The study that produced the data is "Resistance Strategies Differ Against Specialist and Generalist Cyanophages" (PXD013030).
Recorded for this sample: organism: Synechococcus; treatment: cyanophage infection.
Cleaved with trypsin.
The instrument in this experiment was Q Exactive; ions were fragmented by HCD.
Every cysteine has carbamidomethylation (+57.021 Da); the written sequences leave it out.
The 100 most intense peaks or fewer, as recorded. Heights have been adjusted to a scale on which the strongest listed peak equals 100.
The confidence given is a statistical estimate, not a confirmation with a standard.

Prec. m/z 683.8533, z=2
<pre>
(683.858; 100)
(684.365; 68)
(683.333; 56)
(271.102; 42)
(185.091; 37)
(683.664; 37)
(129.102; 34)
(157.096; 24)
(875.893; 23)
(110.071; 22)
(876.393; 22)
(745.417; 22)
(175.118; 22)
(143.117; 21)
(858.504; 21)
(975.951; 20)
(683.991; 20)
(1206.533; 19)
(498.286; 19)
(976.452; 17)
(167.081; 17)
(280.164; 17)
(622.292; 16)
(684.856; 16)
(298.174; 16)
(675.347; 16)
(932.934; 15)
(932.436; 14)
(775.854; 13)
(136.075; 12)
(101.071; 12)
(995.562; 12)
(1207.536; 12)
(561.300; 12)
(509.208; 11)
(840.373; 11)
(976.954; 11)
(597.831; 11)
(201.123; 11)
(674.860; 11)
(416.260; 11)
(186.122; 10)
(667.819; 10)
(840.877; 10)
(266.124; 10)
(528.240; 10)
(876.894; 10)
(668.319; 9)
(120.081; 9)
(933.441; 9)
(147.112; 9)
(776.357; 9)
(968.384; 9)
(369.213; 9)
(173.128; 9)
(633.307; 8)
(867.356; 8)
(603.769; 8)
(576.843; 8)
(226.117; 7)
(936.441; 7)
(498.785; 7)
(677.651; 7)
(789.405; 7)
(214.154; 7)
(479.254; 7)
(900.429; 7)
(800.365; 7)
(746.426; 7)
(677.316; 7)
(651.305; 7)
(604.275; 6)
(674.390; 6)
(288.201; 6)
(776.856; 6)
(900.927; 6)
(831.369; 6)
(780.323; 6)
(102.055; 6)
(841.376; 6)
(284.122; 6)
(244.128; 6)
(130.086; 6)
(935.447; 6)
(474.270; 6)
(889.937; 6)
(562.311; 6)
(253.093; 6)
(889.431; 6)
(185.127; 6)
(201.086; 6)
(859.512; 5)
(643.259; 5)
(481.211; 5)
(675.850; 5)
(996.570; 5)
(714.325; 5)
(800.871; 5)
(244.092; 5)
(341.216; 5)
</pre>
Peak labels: 101.071 = imm Q | 110.071 = imm H | 175.118 = y1 | 244.092 = b3 | 288.201 = y2 | 416.260 = y3 | 481.211 = a5 | 498.286 = y8^2 | 498.785 = y8^2 13C | 509.208 = b5 | 562.311 = y9^2 | 597.831 = y10^2 | 622.292 = b6 | 675.347 = precursor-NH3^2 | 675.850 = precursor-NH3^2 13C | 683.858 = precursor^2 | 684.365 = precursor^2 13C | 745.417 = y6 | 746.426 = y6 13C | 858.504 = y7 | 859.512 = y7 13C | 995.562 = y8 | 996.570 = y8 13C
Proposed peptides:
* GDAQHLTIDQLR	99%
Molecular formula: C57H95N19O20; Monoisotopic mass: 1365.7001 Da; Precursor error: -5.9 ppm; Cleavages seen: 8 of 11; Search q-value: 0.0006; Precursor neutral mass: 1365.692 Da; Specificity: one end was not made by the enzyme; Order not fixed by the main ion series: G1-D2, T7-D9